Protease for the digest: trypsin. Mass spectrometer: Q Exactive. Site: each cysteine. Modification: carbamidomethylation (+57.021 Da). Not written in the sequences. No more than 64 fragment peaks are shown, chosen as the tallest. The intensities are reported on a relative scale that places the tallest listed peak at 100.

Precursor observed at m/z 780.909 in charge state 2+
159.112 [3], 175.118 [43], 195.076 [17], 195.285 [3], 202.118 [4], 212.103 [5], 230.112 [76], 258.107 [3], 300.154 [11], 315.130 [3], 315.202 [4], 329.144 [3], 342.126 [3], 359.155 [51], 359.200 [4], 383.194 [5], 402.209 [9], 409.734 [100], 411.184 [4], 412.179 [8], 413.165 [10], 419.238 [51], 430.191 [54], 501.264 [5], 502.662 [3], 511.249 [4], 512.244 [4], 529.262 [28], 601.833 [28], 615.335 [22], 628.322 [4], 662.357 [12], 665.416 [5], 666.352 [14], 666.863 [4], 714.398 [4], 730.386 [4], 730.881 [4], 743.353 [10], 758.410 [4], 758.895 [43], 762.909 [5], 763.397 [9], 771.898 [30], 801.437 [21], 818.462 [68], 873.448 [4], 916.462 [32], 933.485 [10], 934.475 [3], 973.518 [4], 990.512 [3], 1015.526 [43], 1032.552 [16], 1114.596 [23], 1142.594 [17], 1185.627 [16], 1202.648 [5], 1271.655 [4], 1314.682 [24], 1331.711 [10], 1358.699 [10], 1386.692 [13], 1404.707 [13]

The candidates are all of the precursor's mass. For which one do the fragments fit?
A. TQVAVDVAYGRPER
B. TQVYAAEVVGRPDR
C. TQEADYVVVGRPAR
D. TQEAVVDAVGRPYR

Best fit: D
The counts of b and y ions that match are 6 for A, 7 for B, 10 for C and 17 for D.

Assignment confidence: 99%
Identified fragments: 175.118 [y1]; 202.118 [a2]; 212.103 [b2-H2O]; 230.112 [b2]; 258.107 [int(QE)]; 300.154 [int(EAV)]; 329.144 [int(QEA)]; 342.126 [b3-NH3]; 359.155 [b3]; 409.734 [y7²⁺]; 412.179 [b4-H2O]; 413.165 [b4-NH3]; 430.191 [b4]; 501.264 [a5]; 511.249 [b5-H2O]; 529.262 [b5]; 601.833 [y11²⁺]; 628.322 [b6]; 666.352 [y12²⁺]; 730.386 [y13²⁺]; 743.353 [b7]; 771.898 [parent-H2O²⁺]; 801.437 [y7-NH3]; 818.462 [y7]; 916.462 [y8-NH3]; 933.485 [y8]; 1015.526 [y9-NH3]; 1032.552 [y9]; 1114.596 [y10-NH3]; 1185.627 [y11-NH3]; 1202.648 [y11]; 1314.682 [y12-NH3]; 1331.711 [y12]; 1358.699 [a13]; 1386.692 [b13]